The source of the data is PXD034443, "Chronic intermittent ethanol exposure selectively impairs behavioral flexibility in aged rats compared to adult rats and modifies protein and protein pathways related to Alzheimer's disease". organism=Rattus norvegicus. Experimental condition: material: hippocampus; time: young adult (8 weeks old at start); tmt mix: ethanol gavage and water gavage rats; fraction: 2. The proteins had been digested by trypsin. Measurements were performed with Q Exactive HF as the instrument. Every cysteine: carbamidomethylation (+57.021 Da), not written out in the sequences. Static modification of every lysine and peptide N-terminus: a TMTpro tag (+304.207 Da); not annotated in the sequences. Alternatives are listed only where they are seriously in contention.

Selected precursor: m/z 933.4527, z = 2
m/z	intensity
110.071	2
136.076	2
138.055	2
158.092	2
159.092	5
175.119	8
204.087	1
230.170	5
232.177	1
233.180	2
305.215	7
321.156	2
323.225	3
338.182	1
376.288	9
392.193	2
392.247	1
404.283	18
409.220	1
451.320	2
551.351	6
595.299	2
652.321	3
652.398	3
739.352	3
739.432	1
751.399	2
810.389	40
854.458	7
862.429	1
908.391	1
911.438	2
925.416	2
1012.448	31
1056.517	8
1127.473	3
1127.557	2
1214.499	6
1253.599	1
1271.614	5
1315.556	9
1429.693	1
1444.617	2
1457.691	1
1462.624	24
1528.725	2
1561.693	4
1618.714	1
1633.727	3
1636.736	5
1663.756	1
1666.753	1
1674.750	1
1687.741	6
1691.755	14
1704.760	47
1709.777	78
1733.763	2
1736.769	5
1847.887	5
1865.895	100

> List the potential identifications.
VFTSDSDASGWAYR
Match confidence: confident, 99%
Alternatives: none

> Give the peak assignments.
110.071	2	none
136.076	2	Y immonium
138.055	2	none
158.092	2	y1-NH3
159.092	5	W immonium
175.119	8	y1
204.087	1	none
230.170	5	none
232.177	1	none
233.180	2	none
305.215	7	intact tag
321.156	2	y2-NH3
323.225	3	none
338.182	1	y2
376.288	9	a1
392.193	2	y3-NH3
392.247	1	none
404.283	18	b1
409.220	1	y3
451.320	2	none
551.351	6	b2
595.299	2	y4
652.321	3	y5
652.398	3	b3
739.352	3	y6
739.432	1	b4
751.399	2	none
810.389	40	y7
854.458	7	b5
862.429	1	none
908.391	1	y8-NH3
911.438	2	none
925.416	2	y8
1012.448	31	y9
1056.517	8	b7
1127.473	3	y10
1127.557	2	b8
1214.499	6	y11
1253.599	1	b10-H2O
1271.614	5	b10
1315.556	9	y12
1429.693	1	a11
1444.617	2	y13-H2O
1457.691	1	b11
1462.624	24	y13
1528.725	2	b12
1561.693	4	none
1618.714	1	none
1633.727	3	none
1636.736	5	none
1663.756	1	none
1666.753	1	none
1674.750	1	none
1687.741	6	none
1691.755	14	none
1704.760	47	none
1709.777	78	none
1733.763	2	none
1736.769	5	none
1847.887	5	none
1865.895	100	p